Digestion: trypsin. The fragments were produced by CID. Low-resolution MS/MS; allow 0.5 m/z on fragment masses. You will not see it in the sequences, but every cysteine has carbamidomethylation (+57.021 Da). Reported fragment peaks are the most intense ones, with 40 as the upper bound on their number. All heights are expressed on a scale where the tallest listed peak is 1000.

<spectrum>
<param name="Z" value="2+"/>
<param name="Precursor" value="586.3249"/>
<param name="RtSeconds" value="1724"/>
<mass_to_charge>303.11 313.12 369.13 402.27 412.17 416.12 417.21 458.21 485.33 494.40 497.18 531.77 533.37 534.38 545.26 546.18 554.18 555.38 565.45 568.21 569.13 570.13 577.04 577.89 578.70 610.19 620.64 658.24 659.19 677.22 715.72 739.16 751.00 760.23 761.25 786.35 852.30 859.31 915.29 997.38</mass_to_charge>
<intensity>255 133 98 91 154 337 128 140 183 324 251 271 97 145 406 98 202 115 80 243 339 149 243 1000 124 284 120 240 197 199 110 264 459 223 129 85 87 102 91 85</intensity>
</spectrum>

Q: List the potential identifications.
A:
1. ALQVTQEVQR, 99%

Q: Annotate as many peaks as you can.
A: y2 at 303.11, b3 at 313.12, y3 at 402.27, b4 at 412.17, y8^2+ at 494.40, y6 at 760.23, y6 isotope at 761.25, b8-17 at 852.30, y7 at 859.31, b9 at 997.38

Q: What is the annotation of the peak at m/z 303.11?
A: The ion observed at m/z 303.11 is y2. It represents the last 2 residues (QR), charge 1+.